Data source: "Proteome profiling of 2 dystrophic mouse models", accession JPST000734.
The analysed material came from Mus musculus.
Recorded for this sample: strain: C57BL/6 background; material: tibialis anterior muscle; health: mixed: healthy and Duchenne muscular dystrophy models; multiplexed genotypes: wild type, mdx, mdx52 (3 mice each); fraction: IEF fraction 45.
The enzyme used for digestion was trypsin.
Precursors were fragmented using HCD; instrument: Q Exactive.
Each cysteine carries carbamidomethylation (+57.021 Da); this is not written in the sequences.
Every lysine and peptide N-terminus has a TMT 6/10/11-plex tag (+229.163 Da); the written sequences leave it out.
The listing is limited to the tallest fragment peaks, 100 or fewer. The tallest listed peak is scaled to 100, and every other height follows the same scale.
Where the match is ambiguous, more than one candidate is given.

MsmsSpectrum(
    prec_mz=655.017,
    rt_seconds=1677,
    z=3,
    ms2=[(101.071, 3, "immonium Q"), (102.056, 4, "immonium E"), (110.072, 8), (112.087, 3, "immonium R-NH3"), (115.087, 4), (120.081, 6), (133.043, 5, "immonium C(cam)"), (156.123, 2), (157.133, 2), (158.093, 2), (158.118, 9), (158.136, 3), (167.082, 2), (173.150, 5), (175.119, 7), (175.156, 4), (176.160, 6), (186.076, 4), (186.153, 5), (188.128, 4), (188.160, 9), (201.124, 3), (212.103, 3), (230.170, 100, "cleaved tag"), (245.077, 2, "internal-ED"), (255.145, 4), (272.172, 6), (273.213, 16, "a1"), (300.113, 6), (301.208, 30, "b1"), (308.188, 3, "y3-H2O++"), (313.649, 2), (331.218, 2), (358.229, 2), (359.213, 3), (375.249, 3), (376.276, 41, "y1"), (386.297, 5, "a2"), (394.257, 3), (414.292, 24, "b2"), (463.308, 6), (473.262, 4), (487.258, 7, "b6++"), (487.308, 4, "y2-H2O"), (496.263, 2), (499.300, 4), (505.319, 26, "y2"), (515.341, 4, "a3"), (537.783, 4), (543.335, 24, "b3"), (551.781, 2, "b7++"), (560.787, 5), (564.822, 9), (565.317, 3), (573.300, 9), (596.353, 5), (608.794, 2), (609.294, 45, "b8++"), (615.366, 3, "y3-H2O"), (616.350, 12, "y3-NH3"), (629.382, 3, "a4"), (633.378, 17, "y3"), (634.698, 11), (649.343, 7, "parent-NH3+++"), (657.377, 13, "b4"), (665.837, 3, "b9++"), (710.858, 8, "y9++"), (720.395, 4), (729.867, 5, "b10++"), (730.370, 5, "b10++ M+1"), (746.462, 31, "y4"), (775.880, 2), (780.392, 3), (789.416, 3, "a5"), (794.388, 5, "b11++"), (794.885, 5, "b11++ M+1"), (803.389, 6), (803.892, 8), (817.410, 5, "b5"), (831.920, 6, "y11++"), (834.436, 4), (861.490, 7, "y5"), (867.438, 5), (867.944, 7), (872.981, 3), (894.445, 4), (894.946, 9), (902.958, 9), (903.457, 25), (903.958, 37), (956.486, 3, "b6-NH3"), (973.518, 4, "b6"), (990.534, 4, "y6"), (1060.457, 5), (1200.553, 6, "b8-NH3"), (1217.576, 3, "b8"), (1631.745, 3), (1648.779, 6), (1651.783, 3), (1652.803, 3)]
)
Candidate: ALENCREDLQEK
Confidence: confident
Modifications: only the fixed ones | Share of listed intensity explained: 60% | Backbone bonds with an ion: 11 of 11